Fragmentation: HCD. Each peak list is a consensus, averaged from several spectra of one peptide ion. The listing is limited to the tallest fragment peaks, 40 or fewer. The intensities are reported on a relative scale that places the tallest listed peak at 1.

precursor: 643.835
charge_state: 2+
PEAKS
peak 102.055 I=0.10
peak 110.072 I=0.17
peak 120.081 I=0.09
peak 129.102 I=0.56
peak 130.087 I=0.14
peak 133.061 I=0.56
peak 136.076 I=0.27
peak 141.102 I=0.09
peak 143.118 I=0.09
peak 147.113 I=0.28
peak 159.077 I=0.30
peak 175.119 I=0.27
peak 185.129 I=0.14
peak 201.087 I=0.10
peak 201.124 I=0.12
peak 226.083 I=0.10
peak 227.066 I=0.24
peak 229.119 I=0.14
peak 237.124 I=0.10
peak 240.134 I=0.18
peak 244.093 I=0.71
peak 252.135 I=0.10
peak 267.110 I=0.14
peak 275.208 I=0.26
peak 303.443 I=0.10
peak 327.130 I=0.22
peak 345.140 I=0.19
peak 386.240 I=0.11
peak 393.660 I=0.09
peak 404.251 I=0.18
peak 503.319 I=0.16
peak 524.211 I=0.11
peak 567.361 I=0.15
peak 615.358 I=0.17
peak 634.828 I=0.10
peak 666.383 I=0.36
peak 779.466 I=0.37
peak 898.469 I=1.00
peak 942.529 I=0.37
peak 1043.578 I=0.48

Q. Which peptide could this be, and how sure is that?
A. DQTYLYVEKK (confidence 99%)

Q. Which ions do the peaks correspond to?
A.
147.113	y1
275.208	y2
404.251	y3
503.319	y4
666.383	y5
779.466	y6
942.529	y7
1043.578	y8
244.093	b2
345.140	b3
129.102	y1-H2O
130.087	y1-NH3
386.240	y3-H2O
226.083	b2-H2O
227.066	b2-NH3
327.130	b3-H2O
634.828	precursor-H2O++
201.124	int. VE-CO
229.119	int. VE
102.055	E immonium
136.076	Y immonium

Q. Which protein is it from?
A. Protein YcgL (ycgL, P0AB43), residues 23 to 32.

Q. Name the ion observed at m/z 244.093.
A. At m/z 244.093: b2, corresponding to the first 2 residues (DQ), charge 1+.